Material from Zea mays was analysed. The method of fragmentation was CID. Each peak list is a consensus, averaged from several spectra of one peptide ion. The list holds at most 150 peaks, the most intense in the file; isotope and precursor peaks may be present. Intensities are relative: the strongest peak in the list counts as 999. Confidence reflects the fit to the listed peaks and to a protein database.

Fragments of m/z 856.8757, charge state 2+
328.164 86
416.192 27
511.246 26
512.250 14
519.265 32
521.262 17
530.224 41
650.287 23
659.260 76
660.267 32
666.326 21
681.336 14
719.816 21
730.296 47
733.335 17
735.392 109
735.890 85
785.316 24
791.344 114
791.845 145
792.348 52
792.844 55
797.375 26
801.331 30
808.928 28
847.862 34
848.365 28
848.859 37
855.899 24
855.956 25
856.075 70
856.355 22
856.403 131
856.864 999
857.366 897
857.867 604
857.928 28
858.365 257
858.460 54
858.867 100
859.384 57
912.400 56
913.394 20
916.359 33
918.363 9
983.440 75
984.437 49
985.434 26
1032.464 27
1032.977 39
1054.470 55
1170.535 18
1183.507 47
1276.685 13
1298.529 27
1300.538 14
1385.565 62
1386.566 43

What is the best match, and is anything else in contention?
MPVSDEAADMFNVMR
P(correct): 99%
Runners-up: none

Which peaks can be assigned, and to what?
328.164: b3; 519.265: y4; 530.224: b5; 659.260: b6; 660.267: b6 13C; 666.326: y5; 730.296: b7; 791.344: y14++; 791.845: y14++ 13C; 792.348: y14++ 13C2; 792.844: y14++ 13C3; 797.375: y6; 801.331: b8; 847.862: parent-H2O++; 848.365: parent-H2O++ 13C; 848.859: parent-H2O++ 13C2; 856.864: parent++; 857.366: parent++ 13C; 857.867: parent++ 13C2; 858.365: parent++ 13C3; 912.400: y7; 913.394: y7 13C; 916.359: b9; 983.440: y8; 984.437: y8 13C; 985.434: y8 13C2; 1054.470: y9; 1183.507: y10; 1298.529: y11; 1385.565: y12; 1386.566: y12 13C